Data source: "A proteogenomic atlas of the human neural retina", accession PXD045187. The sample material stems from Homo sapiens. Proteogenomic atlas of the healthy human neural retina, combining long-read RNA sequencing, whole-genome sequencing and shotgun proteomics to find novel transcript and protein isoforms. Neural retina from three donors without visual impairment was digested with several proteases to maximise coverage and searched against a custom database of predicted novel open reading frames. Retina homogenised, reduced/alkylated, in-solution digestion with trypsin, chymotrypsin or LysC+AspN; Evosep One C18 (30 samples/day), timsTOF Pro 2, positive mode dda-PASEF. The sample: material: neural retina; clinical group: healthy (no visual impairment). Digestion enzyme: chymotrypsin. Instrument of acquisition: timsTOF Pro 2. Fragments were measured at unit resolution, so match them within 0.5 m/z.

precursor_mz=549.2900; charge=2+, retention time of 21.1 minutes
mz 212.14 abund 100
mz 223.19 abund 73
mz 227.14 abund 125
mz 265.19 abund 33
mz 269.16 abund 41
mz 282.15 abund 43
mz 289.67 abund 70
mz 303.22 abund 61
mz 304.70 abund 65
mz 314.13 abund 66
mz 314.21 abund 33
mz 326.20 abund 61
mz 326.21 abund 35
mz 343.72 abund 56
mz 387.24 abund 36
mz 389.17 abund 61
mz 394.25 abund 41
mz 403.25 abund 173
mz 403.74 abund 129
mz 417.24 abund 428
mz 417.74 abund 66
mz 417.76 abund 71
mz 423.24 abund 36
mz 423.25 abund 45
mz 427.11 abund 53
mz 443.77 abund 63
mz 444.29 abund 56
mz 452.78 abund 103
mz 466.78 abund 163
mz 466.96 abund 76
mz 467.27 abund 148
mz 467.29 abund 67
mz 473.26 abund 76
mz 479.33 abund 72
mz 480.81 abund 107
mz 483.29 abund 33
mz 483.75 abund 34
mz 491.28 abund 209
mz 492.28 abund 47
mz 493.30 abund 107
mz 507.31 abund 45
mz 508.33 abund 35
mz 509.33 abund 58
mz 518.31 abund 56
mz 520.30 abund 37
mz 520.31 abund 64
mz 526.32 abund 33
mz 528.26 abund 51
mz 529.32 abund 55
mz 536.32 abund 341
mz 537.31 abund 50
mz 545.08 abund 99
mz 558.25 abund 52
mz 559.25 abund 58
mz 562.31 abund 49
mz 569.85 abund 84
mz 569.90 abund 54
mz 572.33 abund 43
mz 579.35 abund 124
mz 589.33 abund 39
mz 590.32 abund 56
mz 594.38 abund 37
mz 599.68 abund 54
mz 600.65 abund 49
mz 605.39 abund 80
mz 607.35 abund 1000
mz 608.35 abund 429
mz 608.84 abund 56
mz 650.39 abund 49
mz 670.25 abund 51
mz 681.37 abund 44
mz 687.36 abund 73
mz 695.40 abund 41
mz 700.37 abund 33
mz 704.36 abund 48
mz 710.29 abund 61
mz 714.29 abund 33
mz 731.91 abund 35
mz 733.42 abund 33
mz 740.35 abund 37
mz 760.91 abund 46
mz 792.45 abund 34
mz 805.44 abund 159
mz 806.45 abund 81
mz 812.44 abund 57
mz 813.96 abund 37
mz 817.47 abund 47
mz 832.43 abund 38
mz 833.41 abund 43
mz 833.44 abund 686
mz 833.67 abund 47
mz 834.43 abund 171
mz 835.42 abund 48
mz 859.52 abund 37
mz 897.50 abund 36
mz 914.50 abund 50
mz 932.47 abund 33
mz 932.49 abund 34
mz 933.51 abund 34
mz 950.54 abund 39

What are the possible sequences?
ERHLAPEVF (prob. 0.99)

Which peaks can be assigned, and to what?
607.35,b(5)
833.44,b(7)
608.35,b(5)+i
417.24,b(7)²⁺
536.32,b(4)
491.28,y(4)
466.78,b(8)²⁺
805.44,a(7)
579.35,a(5)
473.26,y(4)-H2O
687.36,b(6)-NH3
812.44,y(7)
518.31,b(4)-H2O
590.32,b(5)-NH3
537.31,b(4)+i
914.50,b(8)-H2O
562.31,y(5)
704.36,b(6)
492.28,y(4)+i
423.25,b(3)
269.16,b(2)-NH3
394.25,y(3)
589.33,b(5)-H2O
950.54,y(8)-H2O
932.49,b(8)
265.19,y(2)

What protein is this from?
Actin-binding LIM protein 1 (ABLIM1, O14639), residues 741 to 749.

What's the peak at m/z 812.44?
m/z 812.44 is due to y(7), that is, the last 7 residues (HLAPEVF), charge 1+.

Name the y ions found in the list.
y2, y3, y4, y5 and y7.